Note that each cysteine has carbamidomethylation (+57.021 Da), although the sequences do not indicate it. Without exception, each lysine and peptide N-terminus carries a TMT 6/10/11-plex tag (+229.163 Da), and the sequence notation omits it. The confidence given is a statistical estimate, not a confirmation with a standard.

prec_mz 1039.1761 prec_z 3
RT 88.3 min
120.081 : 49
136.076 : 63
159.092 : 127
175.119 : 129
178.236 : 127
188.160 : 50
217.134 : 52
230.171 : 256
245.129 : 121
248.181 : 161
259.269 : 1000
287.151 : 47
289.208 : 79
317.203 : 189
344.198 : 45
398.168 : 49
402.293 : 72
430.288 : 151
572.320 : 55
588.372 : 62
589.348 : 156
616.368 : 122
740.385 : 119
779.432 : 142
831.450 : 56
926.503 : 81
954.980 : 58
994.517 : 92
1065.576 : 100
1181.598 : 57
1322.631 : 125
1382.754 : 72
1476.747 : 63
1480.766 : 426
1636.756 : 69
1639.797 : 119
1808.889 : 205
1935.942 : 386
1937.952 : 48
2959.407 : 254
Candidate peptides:
  SLWYFRPQGDCPAQWYNQPFVAR | 99%
Calculated mass: 3114.5126 Da
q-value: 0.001
Cleavage: one end was not made by the enzyme
Order not fixed by the main ion series: R6-D10, P12-Q14, N17-Q18, P19-A22
Interpreted peaks: 1935.942 [b14], 230.171 [intact tag], 317.203 [b1], 589.348 [y5], 430.288 [b2], 779.432 [b4], 175.119 [y1], 159.092 [W immonium], 616.368 [b3], 245.129 [internal PF], 1639.797 [b11], 740.385 [b10(2+)], 1065.576 [b6-NH3], 994.517 [y8], 926.503 [b5], 289.208 [a1], 402.293 [a2], 136.076 [Y immonium], 1476.747 [y12], 588.372 [a3], 831.450 [y7], 572.320 [y5-NH3], 217.134 [internal PF-CO], 120.081 [F immonium], 398.168 [internal PQGD], 344.198 [internal PFV]

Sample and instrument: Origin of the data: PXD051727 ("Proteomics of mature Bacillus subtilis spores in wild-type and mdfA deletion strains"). The material is from Bacillus subtilis PY79. Sample details: strain: PY79; material: mature spores; extract: high pH reversed-phase peptide fraction; fraction: 8. Cleaved with trypsin. The measurements were made on Orbitrap Fusion.